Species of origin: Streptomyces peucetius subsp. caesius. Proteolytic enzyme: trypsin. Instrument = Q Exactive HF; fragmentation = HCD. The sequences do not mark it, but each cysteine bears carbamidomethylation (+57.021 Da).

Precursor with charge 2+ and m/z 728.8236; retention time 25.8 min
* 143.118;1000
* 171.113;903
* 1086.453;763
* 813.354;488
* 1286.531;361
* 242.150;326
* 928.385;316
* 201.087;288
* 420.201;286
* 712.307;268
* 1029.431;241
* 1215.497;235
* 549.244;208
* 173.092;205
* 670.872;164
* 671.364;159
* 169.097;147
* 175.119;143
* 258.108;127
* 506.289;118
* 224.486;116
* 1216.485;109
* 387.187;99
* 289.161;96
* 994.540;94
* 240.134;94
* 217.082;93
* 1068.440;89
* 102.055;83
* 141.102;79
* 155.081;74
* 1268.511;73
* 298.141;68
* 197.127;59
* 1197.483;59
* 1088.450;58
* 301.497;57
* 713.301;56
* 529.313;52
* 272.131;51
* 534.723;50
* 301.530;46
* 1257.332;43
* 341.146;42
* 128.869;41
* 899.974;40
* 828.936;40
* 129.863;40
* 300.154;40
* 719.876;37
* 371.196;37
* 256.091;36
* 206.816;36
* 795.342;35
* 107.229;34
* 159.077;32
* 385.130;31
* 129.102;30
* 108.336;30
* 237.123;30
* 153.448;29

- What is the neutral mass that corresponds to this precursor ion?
  Applying (m/z − 1.00728) × 2 yields 1455.633 Da.

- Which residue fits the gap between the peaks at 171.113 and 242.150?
  Spacing 71.037 -> alanine (A), residue mass 71.037.

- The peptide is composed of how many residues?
  It has 13 residues.

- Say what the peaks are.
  [(102.055, "immonium E"), (143.118, "a2"), (159.077, "internal-GT"), (171.113, "b2"), (173.092, "internal-AE-CO"), (175.119, "y1"), (201.087, "internal-AE"), (217.082, "internal-TD"), (242.150, "b3"), (258.108, "internal-AEG"), (289.161, "y2"), (300.154, "internal-VAE"), (371.196, "b4"), (420.201, "y3"), (534.723, "y9-H2O 2+"), (549.244, "y4"), (712.307, "y5"), (795.342, "y6-H2O"), (813.354, "y6"), (928.385, "y7"), (1029.431, "y8"), (1068.440, "y9-H2O"), (1086.453, "y9"), (1197.483, "y10-H2O"), (1215.497, "y10"), (1268.511, "y11-H2O"), (1286.531, "y11")]

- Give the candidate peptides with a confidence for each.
  AVAEGTDTYEMNR (confidence 0.99)

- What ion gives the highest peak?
  The peak at m/z 143.118 is the ion a2, which here means the first 2 residues (AV), charge 1+, minus CO.

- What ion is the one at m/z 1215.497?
  The peak at m/z 1215.497 belongs to y10, i.e. the last 10 residues (EGTDTYEMNR), charge 1+.